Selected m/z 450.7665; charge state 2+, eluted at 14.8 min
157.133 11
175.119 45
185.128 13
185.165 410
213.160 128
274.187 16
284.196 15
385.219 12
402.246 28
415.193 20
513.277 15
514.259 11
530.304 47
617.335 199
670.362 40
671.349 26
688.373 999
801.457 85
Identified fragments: 175.12: y1 +R; 274.19: y2 +V; 402.25: y3 +Q; 530.30: y4 +Q; 617.34: y5 +S; 688.37: y6 +A; 801.46: y7 +I; 213.16: b2 +VI; 284.20: b3 +A; 385.22: y3-NH3; 513.28: y4-NH3; 670.36: y6-H2O; 671.35: y6-NH3; 185.17: a2; 157.13: internal IA-CO; 185.13: internal IA; 415.19: internal ASQQ
Possible sequences:
1. VIASQQVR: 0.99
Molecular formula: C38H69N13O12
Monoisotopic mass: 899.5189 Da
Intensity explained: 100%
Bonds covered: 7 of 7
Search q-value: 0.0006
Precursor neutral mass: 899.518 Da
Order not fixed by the main ion series: none

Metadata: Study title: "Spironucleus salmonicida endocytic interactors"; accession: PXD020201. The sample was obtained from Spironucleus salmonicida. Sample conditions: extract: native anti-HA co-immunoprecipitation eluate. The enzyme used for digestion was trypsin. Run on Orbitrap Fusion Lumos.